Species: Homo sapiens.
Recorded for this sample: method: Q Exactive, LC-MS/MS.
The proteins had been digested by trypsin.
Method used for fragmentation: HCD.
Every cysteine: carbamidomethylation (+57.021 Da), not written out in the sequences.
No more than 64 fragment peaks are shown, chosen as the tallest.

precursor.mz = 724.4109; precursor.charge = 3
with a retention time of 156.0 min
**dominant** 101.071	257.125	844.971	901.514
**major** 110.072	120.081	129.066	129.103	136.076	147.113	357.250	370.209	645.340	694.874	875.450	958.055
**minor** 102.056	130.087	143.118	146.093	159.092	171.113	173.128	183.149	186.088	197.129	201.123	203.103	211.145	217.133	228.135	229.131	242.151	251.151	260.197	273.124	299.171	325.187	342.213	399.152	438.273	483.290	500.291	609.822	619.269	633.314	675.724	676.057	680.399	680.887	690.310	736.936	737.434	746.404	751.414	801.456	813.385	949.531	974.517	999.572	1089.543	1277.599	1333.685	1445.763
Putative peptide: AGQLLSELFTNRKENIPLK, 70%; else AGQLISELFTNRKENIPLK, 25%
Mass alone cannot separate the I and L versions.
Precursor neutral mass: 2170.211 Da
Marked peaks, assuming the first:
101.071,a2
102.056,immonium E
120.081,immonium F
129.066,b2
129.103,y1-18
130.087,y1-17
147.113,y1
173.128,int. LS-28
183.149,int. IP-28
186.088,int. GQ
201.123,int. LS
211.145,int. IP
228.135,int. NI
229.131,a3
242.151,int. QL
257.125,b3
260.197,y2
299.171,int. GQL
325.187,int. NIP
342.213,a4
357.250,y3
370.209,b4
438.273,int. NIPL
483.290,b5
500.291,int. TNRK
736.936,y12^2+
737.434,y12^2+ isotope
801.456,y13^2+
844.971,y14^2+
901.514,y15^2+
958.055,y16^2+